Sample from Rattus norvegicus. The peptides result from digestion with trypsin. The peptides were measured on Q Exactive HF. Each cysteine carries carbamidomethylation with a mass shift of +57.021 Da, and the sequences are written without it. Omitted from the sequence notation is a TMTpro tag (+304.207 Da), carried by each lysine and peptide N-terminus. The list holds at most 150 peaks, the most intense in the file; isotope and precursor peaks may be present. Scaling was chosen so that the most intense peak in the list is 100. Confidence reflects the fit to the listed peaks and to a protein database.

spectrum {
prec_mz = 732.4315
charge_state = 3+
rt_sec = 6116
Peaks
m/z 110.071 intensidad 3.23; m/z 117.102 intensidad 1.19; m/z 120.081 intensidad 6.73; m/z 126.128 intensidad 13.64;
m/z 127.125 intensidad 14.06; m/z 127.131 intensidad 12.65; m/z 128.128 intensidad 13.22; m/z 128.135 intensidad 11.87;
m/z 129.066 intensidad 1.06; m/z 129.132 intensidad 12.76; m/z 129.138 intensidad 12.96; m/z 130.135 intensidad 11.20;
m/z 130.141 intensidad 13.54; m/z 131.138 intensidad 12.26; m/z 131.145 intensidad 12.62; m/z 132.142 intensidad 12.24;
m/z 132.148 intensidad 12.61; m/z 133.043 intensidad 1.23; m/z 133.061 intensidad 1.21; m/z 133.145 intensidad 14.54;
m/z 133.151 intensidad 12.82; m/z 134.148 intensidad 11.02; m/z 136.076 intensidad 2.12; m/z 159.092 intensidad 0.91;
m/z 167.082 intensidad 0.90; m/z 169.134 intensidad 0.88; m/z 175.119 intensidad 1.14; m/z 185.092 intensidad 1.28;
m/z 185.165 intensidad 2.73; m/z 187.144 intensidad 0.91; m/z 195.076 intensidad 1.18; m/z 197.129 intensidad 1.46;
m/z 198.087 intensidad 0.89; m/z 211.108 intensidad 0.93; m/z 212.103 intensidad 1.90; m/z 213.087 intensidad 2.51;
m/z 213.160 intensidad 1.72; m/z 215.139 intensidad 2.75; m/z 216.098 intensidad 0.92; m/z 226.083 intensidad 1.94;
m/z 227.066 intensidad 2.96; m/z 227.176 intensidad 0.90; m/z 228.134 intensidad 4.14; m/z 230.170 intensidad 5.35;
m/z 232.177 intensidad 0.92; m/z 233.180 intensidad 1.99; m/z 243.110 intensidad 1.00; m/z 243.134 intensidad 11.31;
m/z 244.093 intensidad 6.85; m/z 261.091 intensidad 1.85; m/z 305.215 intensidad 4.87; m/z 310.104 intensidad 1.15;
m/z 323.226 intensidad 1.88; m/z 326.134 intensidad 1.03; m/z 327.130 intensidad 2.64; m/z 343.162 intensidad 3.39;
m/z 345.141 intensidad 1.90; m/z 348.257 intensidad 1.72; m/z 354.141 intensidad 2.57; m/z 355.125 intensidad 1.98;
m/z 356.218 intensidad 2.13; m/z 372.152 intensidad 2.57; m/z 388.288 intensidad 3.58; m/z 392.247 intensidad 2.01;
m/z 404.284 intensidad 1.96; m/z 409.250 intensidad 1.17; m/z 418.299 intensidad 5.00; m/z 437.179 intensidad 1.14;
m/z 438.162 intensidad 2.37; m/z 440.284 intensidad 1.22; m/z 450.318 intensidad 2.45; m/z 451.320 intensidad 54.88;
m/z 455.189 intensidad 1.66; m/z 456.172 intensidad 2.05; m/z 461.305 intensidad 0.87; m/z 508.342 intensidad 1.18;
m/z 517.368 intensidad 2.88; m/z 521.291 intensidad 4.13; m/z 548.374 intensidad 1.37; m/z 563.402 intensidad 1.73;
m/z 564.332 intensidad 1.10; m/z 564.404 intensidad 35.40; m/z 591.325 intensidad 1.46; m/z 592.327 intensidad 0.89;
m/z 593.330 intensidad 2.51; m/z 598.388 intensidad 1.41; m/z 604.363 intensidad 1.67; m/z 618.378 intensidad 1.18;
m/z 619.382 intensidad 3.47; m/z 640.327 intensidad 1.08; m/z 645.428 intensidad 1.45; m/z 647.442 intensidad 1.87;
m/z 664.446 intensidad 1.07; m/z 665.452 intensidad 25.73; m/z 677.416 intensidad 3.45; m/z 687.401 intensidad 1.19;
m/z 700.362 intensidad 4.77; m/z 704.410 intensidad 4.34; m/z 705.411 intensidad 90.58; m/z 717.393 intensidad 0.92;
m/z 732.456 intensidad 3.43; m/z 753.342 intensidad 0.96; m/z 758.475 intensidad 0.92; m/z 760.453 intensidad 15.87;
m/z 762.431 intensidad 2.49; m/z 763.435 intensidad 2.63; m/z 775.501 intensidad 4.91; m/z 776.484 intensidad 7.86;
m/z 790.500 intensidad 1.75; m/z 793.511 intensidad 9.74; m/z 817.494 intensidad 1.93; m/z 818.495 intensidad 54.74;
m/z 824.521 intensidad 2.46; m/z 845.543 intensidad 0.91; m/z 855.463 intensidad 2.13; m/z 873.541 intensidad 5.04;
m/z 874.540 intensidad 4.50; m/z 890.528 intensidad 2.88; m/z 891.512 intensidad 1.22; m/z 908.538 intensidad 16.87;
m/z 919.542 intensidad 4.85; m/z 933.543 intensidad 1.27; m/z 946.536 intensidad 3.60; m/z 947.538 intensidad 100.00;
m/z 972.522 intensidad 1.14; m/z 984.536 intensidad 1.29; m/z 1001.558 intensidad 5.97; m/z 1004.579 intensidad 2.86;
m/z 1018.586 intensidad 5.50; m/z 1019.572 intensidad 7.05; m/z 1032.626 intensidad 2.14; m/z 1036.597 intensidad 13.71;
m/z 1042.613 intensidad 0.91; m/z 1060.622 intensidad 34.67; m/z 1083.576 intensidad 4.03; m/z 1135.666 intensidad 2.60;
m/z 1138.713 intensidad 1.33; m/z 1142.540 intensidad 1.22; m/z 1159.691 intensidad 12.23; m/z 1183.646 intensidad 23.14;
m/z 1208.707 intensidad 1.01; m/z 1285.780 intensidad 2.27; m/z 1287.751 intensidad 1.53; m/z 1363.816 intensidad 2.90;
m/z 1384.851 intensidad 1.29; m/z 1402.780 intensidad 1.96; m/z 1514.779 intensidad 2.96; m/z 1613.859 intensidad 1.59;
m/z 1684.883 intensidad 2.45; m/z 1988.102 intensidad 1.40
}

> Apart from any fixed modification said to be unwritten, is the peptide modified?
Negative.

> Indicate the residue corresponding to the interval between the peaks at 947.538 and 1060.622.
Here the gap is 113.084, a match for leucine or isoleucine (L/I) with its residue mass of 113.084.

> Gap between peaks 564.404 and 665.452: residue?
Delta = 101.048; match: threonine (T) (residue mass 101.048).

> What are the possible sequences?
SEALLELVQDQTLK
Posterior probability: 99%

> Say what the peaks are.
reporter ion 126.128
reporter ion 127.125
reporter ion 127.131
reporter ion 128.128
reporter ion 128.135
reporter ion 129.132
reporter ion 129.138
reporter ion 130.135
reporter ion 130.141
reporter ion 131.138
reporter ion 131.145
reporter ion 132.142
reporter ion 132.148
reporter ion 133.145
reporter ion 133.151
reporter ion 134.148
internal LV-28 185.165
internal TL-28 187.144
internal TL-18 197.129
internal LV 213.160
internal TL 215.139
internal QD-28 216.098
internal LL 227.176
internal VQ 228.134
internal LE 243.134
internal QD 244.093
intact tag 305.215
internal DQT-18 327.130
internal VQD 343.162
internal DQT 345.141
internal LLE 356.218
internal QDQ 372.152
b1 392.247
y1 451.320
b2 521.291
a3 564.332
y2 564.404
y3-18 647.442
y3 665.452
a4 677.416
b4-18 687.401
b4 705.411
y4-18 775.501
y4-17 776.484
a5 790.500
y4 793.511
b5 818.495
y5-18 890.528
y5-17 891.512
y5 908.538
a6 919.542
b6 947.538
y6-18 1018.586
y6-17 1019.572
a7 1032.626
y6 1036.597
b7-18 1042.613
b7 1060.622
y7 1135.666
b8 1159.691
b9 1287.751
b10 1402.780
b12-18 1613.859

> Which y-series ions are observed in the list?
y1, y2, y3, y4, y5, y6 and y7.

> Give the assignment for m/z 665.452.
The m/z 665.452 peak is y3, meaning the last 3 residues (TLK), charge 1+.